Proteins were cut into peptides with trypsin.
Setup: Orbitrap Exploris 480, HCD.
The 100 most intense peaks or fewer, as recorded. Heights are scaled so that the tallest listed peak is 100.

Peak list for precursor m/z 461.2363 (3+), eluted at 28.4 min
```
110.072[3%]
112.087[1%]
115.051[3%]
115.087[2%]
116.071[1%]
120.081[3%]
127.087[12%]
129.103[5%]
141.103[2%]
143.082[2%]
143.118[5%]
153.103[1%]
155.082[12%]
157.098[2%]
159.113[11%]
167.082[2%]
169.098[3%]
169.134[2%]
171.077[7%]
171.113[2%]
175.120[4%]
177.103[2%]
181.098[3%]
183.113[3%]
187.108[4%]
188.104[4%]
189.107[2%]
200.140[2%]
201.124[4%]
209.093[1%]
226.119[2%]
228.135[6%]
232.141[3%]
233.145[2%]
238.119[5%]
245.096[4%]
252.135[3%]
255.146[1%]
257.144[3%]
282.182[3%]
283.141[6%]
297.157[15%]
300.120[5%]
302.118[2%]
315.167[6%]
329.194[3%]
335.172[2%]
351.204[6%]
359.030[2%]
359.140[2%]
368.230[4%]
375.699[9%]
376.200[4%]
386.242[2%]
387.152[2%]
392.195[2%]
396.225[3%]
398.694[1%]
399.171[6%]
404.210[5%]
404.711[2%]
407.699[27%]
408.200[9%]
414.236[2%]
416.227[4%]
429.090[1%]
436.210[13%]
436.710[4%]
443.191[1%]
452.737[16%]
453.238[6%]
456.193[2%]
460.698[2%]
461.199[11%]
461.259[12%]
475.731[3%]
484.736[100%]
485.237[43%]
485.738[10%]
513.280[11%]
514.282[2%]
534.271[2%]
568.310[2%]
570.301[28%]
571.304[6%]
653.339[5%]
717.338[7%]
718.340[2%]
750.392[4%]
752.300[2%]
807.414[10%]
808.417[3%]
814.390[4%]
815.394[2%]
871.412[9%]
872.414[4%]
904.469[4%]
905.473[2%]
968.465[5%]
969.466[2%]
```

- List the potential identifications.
  GGISVPGPM[+15.9949]GPSGPR
Chance of being right: 98%

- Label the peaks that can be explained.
  484.736 y_10++, 485.237 y_10++ 13C, 570.301 y_6+, 407.699 y_8++, 452.737 y_10-CH4SO++, 297.157 b_4-H2O+, 436.210 y_9++, 127.087 int(PG-CO), 155.082 int(PG), 159.113 int(SV-CO), 513.280 y_5+, 807.414 y_9-CH4SO+, 485.738 y_10++ 13C2, 871.412 y_9+, 375.699 y_8-CH4SO++, 408.200 y_8++ 13C, 717.338 y_7+, 453.238 y_10-CH4SO++ 13C, 351.204 int(VPGP), 315.167 b_4+, 571.304 y_6+ 13C, 399.171 int(PGPM[+15.9949]), 228.135 b_3+, 404.210 y_9-CH4SO++, 653.339 y_7-CH4SO+, 143.118 int(GI-CO), 968.465 y_10+, 814.390 y_8+, 175.120 y_1+, 872.414 y_9+ 13C, 245.096 int(PM[+15.9949]), 750.392 y_8-CH4SO+, 187.108 int(SV), 416.227 y_4+, 904.469 y_10-CH4SO+, 201.124 int(IS), 436.710 y_9++ 13C, 376.200 y_8-CH4SO++ 13C, 252.135 int(PGP), 396.225 b_5-H2O+, 257.144 y_5++, 475.731 y_10-H2O++, 115.051 b_2+, 183.113 int(IS-H2O), 169.098 int(SV-H2O), 329.194 y_3+, 808.417 y_9-CH4SO+ 13C, 171.113 int(GI), 414.236 b_5+, 456.193 int(PGPM[+15.9949]G), 718.340 y_7+ 13C, 534.271 y_11++, 386.242 a_5+, 905.473 y_10-CH4SO+ 13C, 200.140 a_3+, 302.118 int(GPM[+15.9949]), 969.466 y_10+ 13C, 815.394 y_8+ 13C, 514.282 y_5+ 13C, 404.711 y_9-CH4SO++ 13C, 568.310 b_7+, 359.140 int(GPM[+15.9949]G), 255.146 y_2-NH3+, 398.694 y_8-H2O++, 112.087 Imm-R-NH3

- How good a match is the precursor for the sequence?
  The error is +3.7 ppm relative to the theoretical m/z of 461.2346.